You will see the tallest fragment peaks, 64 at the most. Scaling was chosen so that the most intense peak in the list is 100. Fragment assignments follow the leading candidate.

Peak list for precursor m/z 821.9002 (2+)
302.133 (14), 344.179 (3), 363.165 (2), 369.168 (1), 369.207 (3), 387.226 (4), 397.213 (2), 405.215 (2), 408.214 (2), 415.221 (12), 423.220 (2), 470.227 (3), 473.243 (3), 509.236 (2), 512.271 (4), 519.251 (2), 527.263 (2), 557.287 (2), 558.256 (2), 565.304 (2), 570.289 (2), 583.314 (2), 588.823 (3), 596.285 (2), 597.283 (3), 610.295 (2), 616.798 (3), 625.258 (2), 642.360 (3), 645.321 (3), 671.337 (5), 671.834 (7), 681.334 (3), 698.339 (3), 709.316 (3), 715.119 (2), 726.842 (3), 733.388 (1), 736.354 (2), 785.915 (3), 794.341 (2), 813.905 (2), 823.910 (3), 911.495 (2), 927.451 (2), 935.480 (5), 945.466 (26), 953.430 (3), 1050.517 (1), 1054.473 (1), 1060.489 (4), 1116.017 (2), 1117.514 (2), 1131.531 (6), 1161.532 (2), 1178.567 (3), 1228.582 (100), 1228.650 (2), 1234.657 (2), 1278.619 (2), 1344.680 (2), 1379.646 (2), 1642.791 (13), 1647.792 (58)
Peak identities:
405.22: y(3)
519.25: y(4)
733.39: y(6)
945.47: y(8)
473.24: y(8)++
1060.49: y(9)
1131.53: y(10)
1228.58: y(11)
671.34: y(12)++
302.13: b(3)
415.22: b(4)
512.27: b(5)
583.31: b(6)
698.34: b(7)
927.45: y(8)-H2O
726.84: y(13)-H2O++
397.21: b(4)-H2O
565.30: b(6)-H2O
387.23: a(4)
1642.79: precursor
671.83: y(12)++ isotope
Best candidate: TAELPADPDLTNETR 99%
Molecular formula: C68H111N19O28
Precursor mass error: +0.8 ppm
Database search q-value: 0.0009
Protein: Protein nucleotidyltransferase YdiU (ydiU, A5FG48)
Protein positions: 11-25
Taxon: Flavobacterium johnsoniae
Specificity: one end was not made by the enzyme
Residues whose order the peaks leave open: T1-E3, P8-D9, L10-T11, E13-R15

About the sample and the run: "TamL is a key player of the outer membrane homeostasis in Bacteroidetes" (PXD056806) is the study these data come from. The sample was taken from Flavobacterium johnsoniae. Sample conditions: medium: CYE medium. Peptides were generated by digestion with trypsin. The spectra were recorded on timsTOF Pro.